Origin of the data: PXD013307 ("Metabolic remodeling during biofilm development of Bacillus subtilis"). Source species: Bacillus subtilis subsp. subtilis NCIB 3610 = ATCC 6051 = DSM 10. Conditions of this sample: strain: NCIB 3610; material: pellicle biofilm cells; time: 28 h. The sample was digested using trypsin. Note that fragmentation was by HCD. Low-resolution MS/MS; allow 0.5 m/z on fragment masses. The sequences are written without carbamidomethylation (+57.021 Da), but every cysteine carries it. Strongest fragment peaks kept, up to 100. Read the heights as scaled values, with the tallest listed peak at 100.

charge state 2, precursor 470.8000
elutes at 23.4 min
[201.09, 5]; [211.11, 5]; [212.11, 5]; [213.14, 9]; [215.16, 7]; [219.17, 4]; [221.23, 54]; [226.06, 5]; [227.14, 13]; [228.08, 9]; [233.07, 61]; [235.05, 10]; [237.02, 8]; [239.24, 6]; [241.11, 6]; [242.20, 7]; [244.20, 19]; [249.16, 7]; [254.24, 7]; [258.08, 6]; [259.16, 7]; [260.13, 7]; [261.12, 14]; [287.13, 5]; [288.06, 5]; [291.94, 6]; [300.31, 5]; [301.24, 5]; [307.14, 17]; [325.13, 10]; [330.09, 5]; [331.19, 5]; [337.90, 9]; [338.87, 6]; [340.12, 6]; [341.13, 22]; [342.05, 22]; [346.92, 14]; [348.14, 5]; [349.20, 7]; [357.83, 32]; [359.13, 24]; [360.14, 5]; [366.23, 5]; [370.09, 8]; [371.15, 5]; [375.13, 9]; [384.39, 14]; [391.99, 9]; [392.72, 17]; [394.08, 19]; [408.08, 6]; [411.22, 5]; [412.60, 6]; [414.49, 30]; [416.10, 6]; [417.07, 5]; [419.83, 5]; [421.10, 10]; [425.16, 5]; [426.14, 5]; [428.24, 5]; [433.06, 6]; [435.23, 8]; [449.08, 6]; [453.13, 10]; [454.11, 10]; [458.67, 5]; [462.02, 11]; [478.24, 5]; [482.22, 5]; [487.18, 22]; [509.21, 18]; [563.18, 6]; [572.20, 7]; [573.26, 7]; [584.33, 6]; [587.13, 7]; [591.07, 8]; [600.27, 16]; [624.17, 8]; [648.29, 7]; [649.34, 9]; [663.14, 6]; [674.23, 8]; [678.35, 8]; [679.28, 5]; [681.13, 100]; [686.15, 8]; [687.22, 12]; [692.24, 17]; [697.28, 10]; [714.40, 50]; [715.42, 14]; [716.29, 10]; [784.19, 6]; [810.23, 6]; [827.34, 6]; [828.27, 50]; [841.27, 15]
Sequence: IINIKPSR, probability 95%
Mods: none
Calculated mass: 939.5866 Da
Precursor error: -1.2 ppm
Share of listed intensity explained: 21%
Cleavages seen: 5 of 7
From protein: o-succinylbenzoate synthase (menC, O34514)
Stretches of unproven order: P6-R8
Labelled peaks:
| m/z | ion |
|---|---|
| 227.14 | b2 |
| 341.13 | b3 |
| 357.83 | y6^2 |
| 359.13 | y3 |
| 360.14 | y3 isotope |
| 414.49 | y7^2 |
| 462.02 | precursor-H2O^2 |
| 487.18 | y4 |
| 600.27 | y5 |
| 714.40 | y6 |
| 715.42 | y6 isotope |
| 827.34 | y7 |